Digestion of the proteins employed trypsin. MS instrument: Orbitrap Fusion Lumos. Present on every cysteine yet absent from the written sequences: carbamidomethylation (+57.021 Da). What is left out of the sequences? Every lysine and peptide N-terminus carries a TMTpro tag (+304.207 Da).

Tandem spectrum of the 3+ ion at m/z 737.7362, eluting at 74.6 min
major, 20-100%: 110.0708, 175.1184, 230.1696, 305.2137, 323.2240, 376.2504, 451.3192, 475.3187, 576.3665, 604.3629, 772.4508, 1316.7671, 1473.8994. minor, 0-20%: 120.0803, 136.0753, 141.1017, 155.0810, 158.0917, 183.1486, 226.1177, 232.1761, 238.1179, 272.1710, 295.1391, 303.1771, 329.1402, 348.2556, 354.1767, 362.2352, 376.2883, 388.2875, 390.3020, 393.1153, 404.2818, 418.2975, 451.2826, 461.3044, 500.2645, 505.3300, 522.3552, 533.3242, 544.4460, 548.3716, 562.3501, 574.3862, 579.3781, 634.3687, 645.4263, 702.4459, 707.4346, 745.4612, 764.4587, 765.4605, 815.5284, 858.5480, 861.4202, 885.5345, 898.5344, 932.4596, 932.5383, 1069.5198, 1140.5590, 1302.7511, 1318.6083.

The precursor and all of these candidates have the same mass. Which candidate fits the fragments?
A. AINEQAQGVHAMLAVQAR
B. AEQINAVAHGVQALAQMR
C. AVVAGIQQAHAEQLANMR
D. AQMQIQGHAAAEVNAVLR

C (AVVAGIQQAHAEQLANMR).

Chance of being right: 0.99
Annotated peaks:
m/z 175.1184: y1
m/z 861.4202: y7
m/z 932.4596: y8
m/z 1069.5198: y9
m/z 1140.5590: y10
m/z 376.2504: b1
m/z 475.3187: b2
m/z 574.3862: b3
m/z 645.4263: b4
m/z 702.4459: b5
m/z 815.5284: b6
m/z 158.0917: y1-NH3
m/z 348.2556: a1
m/z 110.0708: imm. H
m/z 305.2137: intact tag